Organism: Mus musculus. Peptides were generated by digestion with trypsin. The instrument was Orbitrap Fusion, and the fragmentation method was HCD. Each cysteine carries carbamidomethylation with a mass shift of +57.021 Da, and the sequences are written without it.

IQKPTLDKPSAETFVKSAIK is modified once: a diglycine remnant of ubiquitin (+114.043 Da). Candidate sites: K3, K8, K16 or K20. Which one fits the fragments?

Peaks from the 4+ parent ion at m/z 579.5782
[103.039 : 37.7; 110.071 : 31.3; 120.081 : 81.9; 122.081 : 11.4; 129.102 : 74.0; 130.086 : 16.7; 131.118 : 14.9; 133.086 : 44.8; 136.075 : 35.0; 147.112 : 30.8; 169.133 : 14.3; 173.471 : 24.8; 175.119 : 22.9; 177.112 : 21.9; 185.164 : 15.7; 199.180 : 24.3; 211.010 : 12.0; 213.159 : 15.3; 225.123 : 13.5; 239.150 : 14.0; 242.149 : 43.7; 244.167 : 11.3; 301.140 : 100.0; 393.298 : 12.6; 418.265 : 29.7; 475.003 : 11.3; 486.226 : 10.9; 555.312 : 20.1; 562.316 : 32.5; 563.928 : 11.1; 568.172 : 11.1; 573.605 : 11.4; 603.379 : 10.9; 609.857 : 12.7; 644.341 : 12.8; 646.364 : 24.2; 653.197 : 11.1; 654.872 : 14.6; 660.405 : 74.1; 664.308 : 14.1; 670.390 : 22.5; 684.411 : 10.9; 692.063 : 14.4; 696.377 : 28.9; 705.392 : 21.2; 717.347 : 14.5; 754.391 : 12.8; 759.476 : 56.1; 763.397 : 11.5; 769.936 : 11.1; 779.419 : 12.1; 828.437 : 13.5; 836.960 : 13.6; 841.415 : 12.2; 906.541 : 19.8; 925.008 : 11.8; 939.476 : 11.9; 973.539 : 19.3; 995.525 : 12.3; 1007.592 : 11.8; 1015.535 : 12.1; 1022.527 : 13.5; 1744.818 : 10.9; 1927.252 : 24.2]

Result: site K16, IQKPTLDKPSAETFVK(gg)SAIK. Supporting ion data: y1 at 147.112 and y4 at 418.265. Fit: K16, not K20. Placement on K16 fits y5 at 660.405, y12 2+ at 696.377 and y6 at 759.476; placement on K8 does not. A fit to y5 at 660.405, y12 2+ at 696.377 and y6 at 759.476 is obtained with K16 and not with K3.

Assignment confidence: 99%
Marked peaks: 147.11 y1 +K | 418.27 y4 +SAI | 660.41 y5 +K(gg) | 759.48 y6 +V | 906.54 y7 +F | 1007.59 y8 +T | 696.38 y12 2+ | 925.01 y16 2+ | 973.54 y17 2+ +P | 692.06 y18 3+ +K | 242.15 b2 +IQ | 654.87 b12 2+ | 705.39 b13 2+ +T | 129.10 y1-H2O | 130.09 y1-NH3 | 225.12 b2-NH3 | 177.11 b3-NH3 2+ | 779.42 b7-NH3 | 555.31 int(PTLDK) | 120.08 immonium F